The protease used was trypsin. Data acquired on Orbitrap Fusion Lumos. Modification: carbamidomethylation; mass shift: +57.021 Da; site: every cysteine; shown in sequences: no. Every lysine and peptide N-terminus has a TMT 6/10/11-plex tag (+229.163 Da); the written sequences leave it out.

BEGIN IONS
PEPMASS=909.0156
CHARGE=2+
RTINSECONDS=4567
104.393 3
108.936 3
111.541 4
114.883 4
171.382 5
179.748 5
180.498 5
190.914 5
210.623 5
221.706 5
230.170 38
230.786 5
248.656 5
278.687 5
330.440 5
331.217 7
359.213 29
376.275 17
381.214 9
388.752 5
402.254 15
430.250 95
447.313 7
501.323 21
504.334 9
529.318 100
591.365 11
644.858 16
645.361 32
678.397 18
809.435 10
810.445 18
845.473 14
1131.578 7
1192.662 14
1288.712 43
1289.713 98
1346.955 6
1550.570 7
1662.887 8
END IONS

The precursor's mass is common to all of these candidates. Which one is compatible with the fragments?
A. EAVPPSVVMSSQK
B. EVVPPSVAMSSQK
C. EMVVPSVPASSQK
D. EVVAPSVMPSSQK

A (EAVPPSVVMSSQK). b and y ions matched: 10 for A, 6 for B, 5 for C and 5 for D.

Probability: 99%
Assignments: 230.170 intact tag; 331.217 a(1); 359.213 b(1); 376.275 y(1); 381.214 int VPPS; 402.254 a(2); 430.250 b(2); 501.323 a(3); 504.334 y(2); 529.318 b(3); 591.365 y(3); 644.858 y(10)(2+); 678.397 y(4); 809.435 y(5); 1288.712 y(10)